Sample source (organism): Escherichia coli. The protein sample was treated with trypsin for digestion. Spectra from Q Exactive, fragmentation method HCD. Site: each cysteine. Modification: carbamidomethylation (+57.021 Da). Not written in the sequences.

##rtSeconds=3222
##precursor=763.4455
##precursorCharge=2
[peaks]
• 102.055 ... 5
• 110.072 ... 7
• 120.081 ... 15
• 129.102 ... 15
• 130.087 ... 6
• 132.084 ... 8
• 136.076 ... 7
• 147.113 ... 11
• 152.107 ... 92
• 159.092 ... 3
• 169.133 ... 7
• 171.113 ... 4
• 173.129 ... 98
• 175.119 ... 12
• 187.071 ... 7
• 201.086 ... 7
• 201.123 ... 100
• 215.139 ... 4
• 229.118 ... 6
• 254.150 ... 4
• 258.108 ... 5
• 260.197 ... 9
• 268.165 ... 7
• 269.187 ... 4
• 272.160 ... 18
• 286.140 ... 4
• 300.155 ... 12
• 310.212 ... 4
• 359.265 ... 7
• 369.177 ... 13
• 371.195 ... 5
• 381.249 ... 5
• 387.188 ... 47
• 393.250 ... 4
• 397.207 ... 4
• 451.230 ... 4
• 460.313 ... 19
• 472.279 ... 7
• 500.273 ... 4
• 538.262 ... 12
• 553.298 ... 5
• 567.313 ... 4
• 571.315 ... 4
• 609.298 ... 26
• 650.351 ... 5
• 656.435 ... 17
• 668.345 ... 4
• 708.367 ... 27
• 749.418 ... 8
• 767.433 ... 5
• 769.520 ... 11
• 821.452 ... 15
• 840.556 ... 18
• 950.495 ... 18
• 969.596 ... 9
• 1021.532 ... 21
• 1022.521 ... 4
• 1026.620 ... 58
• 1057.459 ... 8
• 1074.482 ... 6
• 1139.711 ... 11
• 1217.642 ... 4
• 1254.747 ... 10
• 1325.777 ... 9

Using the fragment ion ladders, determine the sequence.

Precursor neutral mass is 1524.876 Da (m/z 763.4455, charge state 2+).

From a start of water plus a proton (19.018), the y ions read from the C-terminal end:
y1 147.113: +128.095 = K
y2 260.197: +113.084 = L/I
y3 359.265: +99.068 = V
y4 460.313: +101.048 = T
y? 656.435: +196.122 = a gap consistent with P + V
y? 769.520: +113.085 = L/I
y? 840.556: +71.036 = A
y? 969.596: +129.040 = E
y? 1026.620: +57.024 = G
y? 1139.711: +113.091 = L/I
y? 1325.777: +186.066 = a gap consistent with W, or A + D, or E + G
Interval from the last y ion to the full peptide (MH+): 200.11 = a gap consistent with L/I + S, or T + V

From the N-terminus, the b series, with one proton (1.007) as its origin:
b2 201.123: +200.116 = a gap consistent with L/I + S, or T + V
b3 272.160: +71.037 = A
b4 387.188: +115.028 = D
b5 500.273: +113.085 = L/I

Partial sequence: <gap 200.116>ADLGEAL<gap 196.122>TVLK. Each L may be isoleucine.

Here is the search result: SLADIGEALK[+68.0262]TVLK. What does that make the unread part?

- SL: calculated 200.116, observed 200.116
- K[+68.0262]: calculated 196.121, observed 196.122
The peptide's calculated mass is 1524.876 Da.

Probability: 0.99
Explained peaks: {"102.055": "imm(E)", "129.102": "y1-H2O", "130.087": "y1-NH3", "147.113": "y1", "171.113": "int. IG", "173.129": "a2", "187.071": "int. AD", "201.086": "int. EA", "201.123": "b2", "229.118": "int. DI", "254.150": "b3-H2O", "258.108": "int. GEA", "260.197": "y2", "272.160": "b3", "286.140": "int. DIG", "300.155": "int. LAD", "310.212": "int. LK[+68.0262]", "359.265": "y3", "369.177": "b4-H2O", "371.195": "int. IGEA", "381.249": "int. ALK[+68.0262]", "387.188": "b4", "460.313": "y4", "472.279": "a5", "500.273": "b5", "656.435": "y5", "769.520": "y6", "840.556": "y7", "969.596": "y8", "1026.620": "y9", "1139.711": "y10", "1325.777": "y12"}